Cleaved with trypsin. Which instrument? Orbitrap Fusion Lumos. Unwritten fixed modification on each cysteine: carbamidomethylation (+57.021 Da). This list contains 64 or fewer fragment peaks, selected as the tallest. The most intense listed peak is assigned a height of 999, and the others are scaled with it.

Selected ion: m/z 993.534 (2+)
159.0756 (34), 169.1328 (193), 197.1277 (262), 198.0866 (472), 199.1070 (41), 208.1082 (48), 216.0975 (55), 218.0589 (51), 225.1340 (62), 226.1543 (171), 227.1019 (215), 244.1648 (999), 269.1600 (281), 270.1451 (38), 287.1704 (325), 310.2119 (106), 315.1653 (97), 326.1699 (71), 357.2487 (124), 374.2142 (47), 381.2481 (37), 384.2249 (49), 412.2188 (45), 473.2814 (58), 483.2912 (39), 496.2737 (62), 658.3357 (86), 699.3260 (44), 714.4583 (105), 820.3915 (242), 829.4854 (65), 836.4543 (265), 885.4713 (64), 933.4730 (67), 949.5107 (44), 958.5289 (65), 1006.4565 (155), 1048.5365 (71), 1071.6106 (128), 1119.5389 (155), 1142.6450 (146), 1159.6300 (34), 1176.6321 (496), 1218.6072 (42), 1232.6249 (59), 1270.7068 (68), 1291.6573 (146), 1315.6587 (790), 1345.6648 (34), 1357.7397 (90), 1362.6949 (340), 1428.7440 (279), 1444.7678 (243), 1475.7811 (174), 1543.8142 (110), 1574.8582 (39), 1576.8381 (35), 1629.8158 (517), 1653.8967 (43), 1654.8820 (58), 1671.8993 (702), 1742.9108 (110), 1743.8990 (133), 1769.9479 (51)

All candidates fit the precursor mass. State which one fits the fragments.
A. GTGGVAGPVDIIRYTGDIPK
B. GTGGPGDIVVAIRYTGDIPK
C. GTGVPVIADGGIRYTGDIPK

Which one? C, GTGVPVIADGGIRYTGDIPK. Looking at matched b and y ions, we get 7 for A, 7 for B and 16 for C.

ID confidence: 99%
Assignments: b2 = 159.0756, VP-CO internal = 169.1328, VP internal = 197.1277, b3-H2O = 198.0866, b3 = 216.0975, y2-H2O = 226.1543, y2 = 244.1648, a4 = 287.1704, PVI internal = 310.2119, b4 = 315.1653, DIP internal = 326.1699, y3 = 357.2487, PVIA internal = 381.2481, a5 = 384.2249, b5 = 412.2188, PVIAD internal = 496.2737, y16 2+ = 836.4543, y8 = 949.5107, y11 = 1176.6321, y12 = 1291.6573, y13-NH3 = 1345.6648, y13 = 1362.6949, y14 = 1475.7811, y15 = 1574.8582, b17 = 1629.8158, y16-H2O = 1653.8967, y16-NH3 = 1654.8820, y16 = 1671.8993, b18 = 1742.9108
Likely co-fragmented peptide: GCPEVSSQALEDLKVQAR, charge 2, m/z 994.00; its peaks: b2 = 218.0589, y3 = 374.2142, y4 = 473.2814, y6 = 714.4583, y7 = 829.4854, y8 = 958.5289, y9 = 1071.6106, y10 = 1142.6450, y11 = 1270.7068, y12 = 1357.7397, y13 = 1444.7678